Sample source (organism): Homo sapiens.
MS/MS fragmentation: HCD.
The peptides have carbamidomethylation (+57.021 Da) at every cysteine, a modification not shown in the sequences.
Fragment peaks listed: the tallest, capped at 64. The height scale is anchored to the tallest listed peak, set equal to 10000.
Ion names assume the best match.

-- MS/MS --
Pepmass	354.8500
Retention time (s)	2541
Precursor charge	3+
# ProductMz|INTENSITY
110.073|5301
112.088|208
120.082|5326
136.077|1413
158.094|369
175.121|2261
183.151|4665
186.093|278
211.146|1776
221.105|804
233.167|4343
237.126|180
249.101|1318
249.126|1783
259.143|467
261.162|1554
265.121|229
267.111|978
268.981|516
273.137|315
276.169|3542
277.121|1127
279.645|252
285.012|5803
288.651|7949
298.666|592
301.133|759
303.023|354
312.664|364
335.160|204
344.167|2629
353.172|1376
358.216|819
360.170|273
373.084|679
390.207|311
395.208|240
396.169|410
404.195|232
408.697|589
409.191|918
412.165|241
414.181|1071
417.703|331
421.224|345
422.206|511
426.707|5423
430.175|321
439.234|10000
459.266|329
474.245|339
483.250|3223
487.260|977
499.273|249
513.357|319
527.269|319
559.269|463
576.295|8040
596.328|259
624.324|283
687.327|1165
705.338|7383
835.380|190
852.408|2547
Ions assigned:
175.121	y1
276.169	y2
439.234	y3
576.295	y4
288.651	y4++
705.338	y5
353.172	y5++
852.408	y6
426.707	y6++
483.250	y7++
211.146	b2
358.216	b3
487.260	b4
624.324	b5
312.664	b5++
158.094	y1-NH3
259.143	y2-NH3
421.224	y3-H2O
422.206	y3-NH3
559.269	y4-NH3
279.645	y4-H2O++
687.327	y5-H2O
344.167	y5-H2O++
835.380	y6-NH3
417.703	y6-H2O++
474.245	y7-H2O++
183.151	a2
459.266	a4
596.328	a5
233.167	internal-LF-CO
237.126	internal-YT-CO
249.101	internal-EH-H2O
249.126	internal-FE-CO
261.162	internal-LF
265.121	internal-YT
267.111	internal-EH
273.137	internal-HY-CO
277.121	internal-FE
301.133	internal-HY
390.207	internal-LFE
396.169	internal-FEH-H2O
412.165	internal-EHY-H2O
414.181	internal-FEH
430.175	internal-EHY
527.269	internal-LFEH
110.073	imm(H)
112.088	imm(R-NH3)
120.082	imm(F)
136.077	imm(Y)
Top candidate: PLFEHYTR, probability 99%
Modified residues: none
Chemical formula: C50H71N13O13
Error: -1.2 ppm
Matched intensity: 89%
Backbone bonds with an ion: 7 of 7
From protein: Cytosol aminopeptidase (LAP3, P28838)
Residues: 433-440
Taxon: Homo sapiens
Precursor neutral mass: 1061.528 Da